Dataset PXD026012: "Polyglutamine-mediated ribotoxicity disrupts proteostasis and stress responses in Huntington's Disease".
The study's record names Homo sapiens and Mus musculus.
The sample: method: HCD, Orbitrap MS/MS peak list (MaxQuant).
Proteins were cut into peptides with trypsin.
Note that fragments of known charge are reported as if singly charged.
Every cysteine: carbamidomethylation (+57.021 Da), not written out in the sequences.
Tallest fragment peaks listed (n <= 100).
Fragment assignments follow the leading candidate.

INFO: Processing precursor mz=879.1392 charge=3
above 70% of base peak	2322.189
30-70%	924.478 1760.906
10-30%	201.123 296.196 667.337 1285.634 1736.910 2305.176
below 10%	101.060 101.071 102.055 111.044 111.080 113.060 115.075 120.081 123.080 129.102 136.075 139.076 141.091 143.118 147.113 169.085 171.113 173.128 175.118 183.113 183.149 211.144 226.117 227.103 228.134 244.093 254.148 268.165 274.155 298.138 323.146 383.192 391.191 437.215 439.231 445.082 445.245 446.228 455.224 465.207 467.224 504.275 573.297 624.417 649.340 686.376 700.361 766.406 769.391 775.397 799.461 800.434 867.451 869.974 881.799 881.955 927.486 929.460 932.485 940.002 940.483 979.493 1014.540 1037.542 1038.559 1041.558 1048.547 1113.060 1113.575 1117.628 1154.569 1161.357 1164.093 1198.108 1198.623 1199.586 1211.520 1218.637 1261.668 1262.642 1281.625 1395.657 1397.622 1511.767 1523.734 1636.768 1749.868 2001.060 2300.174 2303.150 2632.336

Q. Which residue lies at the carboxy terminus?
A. R, arginine.

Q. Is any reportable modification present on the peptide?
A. None to report.

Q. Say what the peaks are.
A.
175.118,y1 +R
391.191,y3 +SE
504.275,y4 +L
667.337,y5 +Y
766.406,y6 +V
867.451,y7 +T
924.478,y8 +G
1037.542,y9 +L
1281.625,y11 +ED
1395.657,y12 +N
1523.734,y13 +Q
1749.868,y15 +LL
1048.547,y18++ +AFK
1113.060,y19++ +E
2322.189,y20 +P
1261.668,y22++ +SL
201.123,b2 +IS
649.340,y5-H2O
2305.176,y20-NH3
183.113,b2-H2O
296.196,b3-H2O
173.128,a2
143.118,internal-LG-CO
171.113,internal-LG
183.149,internal-LP-CO
211.144,internal-LP
227.103,internal-PE
244.093,internal-NE
298.138,internal-PEA
573.297,internal-PEAFK
101.071,immonium Q
102.055,immonium E
120.081,immonium F
136.075,immonium Y

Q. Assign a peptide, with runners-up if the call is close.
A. ISLPEAFKLLQNEDLGTVYLSER
Reliability: 99%

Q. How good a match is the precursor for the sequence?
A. Expected m/z 879.1374; deviation +2.0 ppm.

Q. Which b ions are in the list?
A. b2.

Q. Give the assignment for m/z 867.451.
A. The ion observed at m/z 867.451 is y7. It represents the last 7 residues (TVYLSER), charge 1+.